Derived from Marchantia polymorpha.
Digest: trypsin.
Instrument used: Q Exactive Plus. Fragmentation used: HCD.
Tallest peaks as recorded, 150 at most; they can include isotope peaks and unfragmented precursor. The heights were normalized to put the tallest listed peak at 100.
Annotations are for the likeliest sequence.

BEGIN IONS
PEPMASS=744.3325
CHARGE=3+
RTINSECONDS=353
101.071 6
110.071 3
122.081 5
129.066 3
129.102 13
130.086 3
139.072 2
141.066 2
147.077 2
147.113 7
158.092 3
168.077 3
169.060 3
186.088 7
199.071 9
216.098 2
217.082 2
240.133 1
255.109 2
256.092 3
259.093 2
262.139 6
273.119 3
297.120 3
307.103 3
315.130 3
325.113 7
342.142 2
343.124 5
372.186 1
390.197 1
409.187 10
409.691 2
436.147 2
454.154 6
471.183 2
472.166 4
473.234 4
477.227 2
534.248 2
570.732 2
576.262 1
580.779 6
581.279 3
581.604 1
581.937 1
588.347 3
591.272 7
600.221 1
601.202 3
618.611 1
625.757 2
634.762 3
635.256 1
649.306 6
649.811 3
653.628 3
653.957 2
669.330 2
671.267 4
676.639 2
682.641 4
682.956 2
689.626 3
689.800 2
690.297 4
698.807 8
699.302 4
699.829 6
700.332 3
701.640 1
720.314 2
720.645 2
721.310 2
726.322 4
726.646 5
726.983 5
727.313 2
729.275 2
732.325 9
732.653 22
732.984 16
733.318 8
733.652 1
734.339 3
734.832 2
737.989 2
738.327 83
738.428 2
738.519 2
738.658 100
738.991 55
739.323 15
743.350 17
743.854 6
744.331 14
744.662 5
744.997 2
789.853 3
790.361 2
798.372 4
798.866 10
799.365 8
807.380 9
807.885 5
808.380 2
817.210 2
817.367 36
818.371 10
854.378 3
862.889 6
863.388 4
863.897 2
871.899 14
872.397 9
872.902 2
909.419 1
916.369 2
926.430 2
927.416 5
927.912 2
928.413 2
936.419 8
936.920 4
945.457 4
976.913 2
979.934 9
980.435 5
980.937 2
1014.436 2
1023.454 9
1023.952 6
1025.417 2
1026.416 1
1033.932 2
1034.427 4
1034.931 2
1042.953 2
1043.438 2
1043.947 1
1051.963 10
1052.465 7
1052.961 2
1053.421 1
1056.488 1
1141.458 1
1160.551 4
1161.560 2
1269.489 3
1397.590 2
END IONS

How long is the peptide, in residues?
It has 21 residues.

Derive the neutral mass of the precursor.
Subtract 1.00728 from the m/z and multiply the result by 3: 2229.976 Da.

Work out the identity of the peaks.
y1 147.113
y2 262.139
y3 390.197
y4 477.227
y5 534.248
y6 591.272
y7 720.314
y8 817.367
y8^2+ 409.187
y9 945.457
y9^2+ 473.234
y11 1160.551
y11^2+ 580.779
y12^2+ 649.306
y13^2+ 699.829
y15^2+ 807.380
y16^2+ 871.899
y17^2+ 936.419
y18^2+ 979.934
y18^3+ 653.628
y19^2+ 1023.454
y19^3+ 682.641
y20^2+ 1051.963
y20^3+ 701.640
b2 186.088
b3 273.119
y1-H2O 129.102
y1-NH3 130.086
y3-H2O 372.186
y10-NH3 1056.488
y14-H2O^2+ 734.339
y14-NH3^2+ 734.832
y15-H2O^2+ 798.372
y15-NH3^2+ 798.866
y16-H2O^2+ 862.889
y17-H2O^2+ 927.416
b2-H2O 168.077
b2-NH3 169.060
b3-H2O 255.109
b3-NH3 256.092
b4-H2O 342.142
b4-NH3 343.124
b5-H2O 471.183
b5-NH3 472.166
b6-H2O 600.221
b9-H2O 916.369
b10-H2O 1053.421
b11-H2O^2+ 570.732
b12-NH3 1269.489
b12-H2O^2+ 634.762
b12-NH3^2+ 635.256
b13-NH3 1397.590
b13-H2O^2+ 698.807
b19-NH3^2+ 976.913
b20-H2O^2+ 1033.932
b20-NH3^2+ 1034.427
a1 101.071
a2 158.092
precursor-H2O^3+ 738.327
precursor^3+ 744.331
internal-SE-H2O 199.071
internal-QS 216.098
internal-SE 217.082
internal-EE 259.093
Imm-H 110.071
y8^2+ iso1 409.691
y11^2+ iso1 581.279
y12^2+ iso1 649.811
y18^3+ iso1 653.957
b13-H2O^2+ iso1 699.302
y13^2+ iso1 700.332
precursor-H2O^3+ iso1 738.658
precursor-H2O^3+ iso2 738.991
precursor-H2O^3+ iso3 739.323
precursor^3+ iso1 744.662
precursor^3+ iso2 744.997
y15-NH3^2+ iso1 799.365
y15^2+ iso1 807.885
y15^2+ iso2 808.380
y8 iso1 818.371
y16-H2O^2+ iso1 863.388
y16-H2O^2+ iso2 863.897
y16^2+ iso1 872.397
y16^2+ iso2 872.902
y17-H2O^2+ iso1 927.912
y17-H2O^2+ iso2 928.413
y17^2+ iso1 936.920
y18^2+ iso1 980.435
y18^2+ iso2 980.937
y19^2+ iso1 1023.952
b20-NH3^2+ iso1 1034.931
y20^2+ iso1 1052.465
y20^2+ iso2 1052.961
y11 iso1 1161.560

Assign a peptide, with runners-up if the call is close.
#1 QGSSEEQSTHSQKPEGGSQDK	0.99